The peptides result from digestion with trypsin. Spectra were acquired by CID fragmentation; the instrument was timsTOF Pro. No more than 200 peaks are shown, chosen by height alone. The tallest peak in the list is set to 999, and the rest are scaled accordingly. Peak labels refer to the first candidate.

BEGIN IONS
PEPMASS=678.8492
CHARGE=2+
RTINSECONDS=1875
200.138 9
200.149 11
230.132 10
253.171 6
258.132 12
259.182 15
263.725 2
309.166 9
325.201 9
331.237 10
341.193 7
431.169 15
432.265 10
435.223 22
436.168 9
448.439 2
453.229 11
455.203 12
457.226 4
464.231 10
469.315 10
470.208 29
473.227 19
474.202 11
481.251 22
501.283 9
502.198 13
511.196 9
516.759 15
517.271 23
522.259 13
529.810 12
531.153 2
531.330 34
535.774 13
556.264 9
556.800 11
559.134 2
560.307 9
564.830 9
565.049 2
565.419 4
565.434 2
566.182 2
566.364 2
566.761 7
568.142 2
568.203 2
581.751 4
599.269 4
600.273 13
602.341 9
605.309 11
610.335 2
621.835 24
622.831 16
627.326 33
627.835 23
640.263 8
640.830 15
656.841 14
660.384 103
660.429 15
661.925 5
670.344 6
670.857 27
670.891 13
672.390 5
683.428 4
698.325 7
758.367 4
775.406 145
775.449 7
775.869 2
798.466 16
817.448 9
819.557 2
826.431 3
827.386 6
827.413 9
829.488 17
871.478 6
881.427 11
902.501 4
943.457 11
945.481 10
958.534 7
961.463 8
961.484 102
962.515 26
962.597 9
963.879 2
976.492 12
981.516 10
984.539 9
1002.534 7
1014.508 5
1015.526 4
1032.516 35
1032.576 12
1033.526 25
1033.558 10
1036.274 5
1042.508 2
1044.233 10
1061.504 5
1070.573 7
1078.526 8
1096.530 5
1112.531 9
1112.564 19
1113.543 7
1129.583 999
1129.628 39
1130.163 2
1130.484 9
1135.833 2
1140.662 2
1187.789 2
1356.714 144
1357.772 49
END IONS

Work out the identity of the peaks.
1129.583: y9, 775.406: y6, 660.384: y5, 961.484: y7, 1032.516: y8, 531.330: y4, 470.208: int(PAWD), 1033.526: y8 isotope, 621.835: y10^2, 481.251: y7^2, 1112.564: y9-17, 516.759: y8^2, 502.198: int(AWDE), 943.457: y7-18, 432.265: y3, 200.138: a2, 698.325: int(PAWDEV), 670.344: precursor-17^2, 1014.508: y8-18, 758.367: y6-17

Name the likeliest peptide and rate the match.
NLPAWDEVKER
Posterior probability: 0.99

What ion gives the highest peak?
For m/z 1129.583, the assignment is y9: the last 9 residues (PAWDEVKER), charge 1+.

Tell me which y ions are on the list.
y3, y4, y5, y6, y7, y8, y9 and y10.

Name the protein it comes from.
Carboxyl-terminal-processing peptidase 1, chloroplastic (CTPA1, F4KHG6), residues 469 to 479; number of other genes with the same peptide: 2.